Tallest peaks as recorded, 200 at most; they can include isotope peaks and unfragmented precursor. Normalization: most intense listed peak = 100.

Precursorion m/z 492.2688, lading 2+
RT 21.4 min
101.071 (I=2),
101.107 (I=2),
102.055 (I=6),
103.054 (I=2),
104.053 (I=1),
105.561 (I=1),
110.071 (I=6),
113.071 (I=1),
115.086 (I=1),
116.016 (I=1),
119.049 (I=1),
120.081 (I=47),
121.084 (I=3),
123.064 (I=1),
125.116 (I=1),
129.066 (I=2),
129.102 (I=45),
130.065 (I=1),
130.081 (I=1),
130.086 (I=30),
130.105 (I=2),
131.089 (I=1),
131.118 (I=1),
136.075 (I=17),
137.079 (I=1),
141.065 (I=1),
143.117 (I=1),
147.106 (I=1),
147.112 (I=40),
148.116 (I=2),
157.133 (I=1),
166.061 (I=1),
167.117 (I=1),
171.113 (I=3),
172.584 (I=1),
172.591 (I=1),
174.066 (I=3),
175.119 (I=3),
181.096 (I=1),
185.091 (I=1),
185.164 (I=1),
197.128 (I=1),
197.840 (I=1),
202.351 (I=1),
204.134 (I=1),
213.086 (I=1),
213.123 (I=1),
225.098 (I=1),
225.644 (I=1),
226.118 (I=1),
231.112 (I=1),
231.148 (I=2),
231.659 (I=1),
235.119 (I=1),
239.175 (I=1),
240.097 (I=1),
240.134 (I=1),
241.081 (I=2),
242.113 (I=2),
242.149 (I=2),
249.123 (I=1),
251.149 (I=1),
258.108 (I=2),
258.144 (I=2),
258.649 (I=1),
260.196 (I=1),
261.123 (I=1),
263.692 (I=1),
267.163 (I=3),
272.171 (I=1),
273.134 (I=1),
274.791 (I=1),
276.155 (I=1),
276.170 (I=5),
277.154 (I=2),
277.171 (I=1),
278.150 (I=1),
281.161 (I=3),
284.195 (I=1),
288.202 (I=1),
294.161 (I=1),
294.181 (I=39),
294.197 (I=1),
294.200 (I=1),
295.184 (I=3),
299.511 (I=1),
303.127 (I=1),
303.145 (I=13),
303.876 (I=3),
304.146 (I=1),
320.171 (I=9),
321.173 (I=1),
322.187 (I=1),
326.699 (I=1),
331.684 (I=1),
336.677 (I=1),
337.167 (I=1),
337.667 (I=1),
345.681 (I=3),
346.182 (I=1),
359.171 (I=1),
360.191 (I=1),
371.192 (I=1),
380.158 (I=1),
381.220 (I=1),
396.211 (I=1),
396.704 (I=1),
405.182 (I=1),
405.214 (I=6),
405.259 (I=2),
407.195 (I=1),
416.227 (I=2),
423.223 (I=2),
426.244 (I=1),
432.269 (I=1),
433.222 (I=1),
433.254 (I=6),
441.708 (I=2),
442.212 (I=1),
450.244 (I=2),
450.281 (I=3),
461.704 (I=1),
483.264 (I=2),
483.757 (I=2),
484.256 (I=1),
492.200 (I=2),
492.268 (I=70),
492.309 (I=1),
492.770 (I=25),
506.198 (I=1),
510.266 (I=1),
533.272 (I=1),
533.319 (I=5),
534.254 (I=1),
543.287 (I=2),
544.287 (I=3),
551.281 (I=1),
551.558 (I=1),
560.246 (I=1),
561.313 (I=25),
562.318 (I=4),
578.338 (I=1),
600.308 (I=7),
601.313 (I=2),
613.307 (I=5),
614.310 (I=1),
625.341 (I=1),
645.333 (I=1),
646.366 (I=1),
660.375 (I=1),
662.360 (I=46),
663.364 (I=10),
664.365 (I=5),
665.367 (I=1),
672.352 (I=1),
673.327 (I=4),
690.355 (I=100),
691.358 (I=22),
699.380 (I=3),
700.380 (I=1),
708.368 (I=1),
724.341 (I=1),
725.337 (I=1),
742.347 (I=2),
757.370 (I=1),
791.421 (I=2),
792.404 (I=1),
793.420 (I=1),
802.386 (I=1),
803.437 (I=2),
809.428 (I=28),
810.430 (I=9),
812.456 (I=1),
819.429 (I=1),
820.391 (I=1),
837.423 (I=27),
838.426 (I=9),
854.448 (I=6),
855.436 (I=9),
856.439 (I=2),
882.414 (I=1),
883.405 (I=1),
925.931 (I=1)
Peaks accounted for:
* 147.112 = y1 +K
* 294.181 = y2 +F
* 423.223 = y3 +E
* 405.214 = b3 +YQL
* 561.313 = b4 +R
* 281.161 = b4^2
* 690.355 = b5 +E
* 345.681 = b5^2
* 837.423 = b6 +F
* 129.102 = y1-H2O
* 130.086 = y1-NH3
* 276.170 = y2-H2O
* 277.154 = y2-NH3
* 803.437 = y6-NH3
* 544.287 = b4-NH3
* 672.352 = b5-H2O
* 673.327 = b5-NH3
* 336.677 = b5-H2O^2
* 337.167 = b5-NH3^2
* 820.391 = b6-NH3
* 533.319 = a4
* 662.360 = a5
* 809.428 = a6
* 483.264 = prec-H2O^2
* 483.757 = prec-NH3^2
* 492.268 = prec^2
* 242.149 = internal QL
* 433.222 = internal REF
* 101.071 = Imm-Q
* 101.107 = Imm-K
* 102.055 = Imm-E
* 120.081 = Imm-F
* 136.075 = Imm-Y
* 121.084 = Imm-F M+1
* 131.089 = y1-NH3 M+1
* 137.079 = Imm-Y M+1
* 148.116 = y1 M+1
* 277.171 = y2-H2O M+1
* 295.184 = y2 M+1
* 337.667 = b5-NH3^2 M+1
* 346.182 = b5^2 M+1
* 484.256 = prec-NH3^2 M+1
* 492.770 = prec^2 M+1
* 562.318 = b4 M+1
* 663.364 = a5 M+1
* 664.365 = a5 M+2
* 665.367 = a5 M+3
* 691.358 = b5 M+1
* 810.430 = a6 M+1
* 838.426 = b6 M+1
Matches:
1) YQLREFK (low)
2) YRIQEFK (very low)
3) KEFERFK (very low)
More than one peptide fits the precursor and some of the fragments.

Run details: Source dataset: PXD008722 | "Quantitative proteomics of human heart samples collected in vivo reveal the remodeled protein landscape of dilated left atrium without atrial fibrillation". Sample from Homo sapiens. Conditions of this sample: material: right atrium biopsy; clinical group: mitral valve regurgitation; fraction: 11. Enzymatic digestion was performed using trypsin. Precursors were fragmented using HCD; instrument: Q Exactive.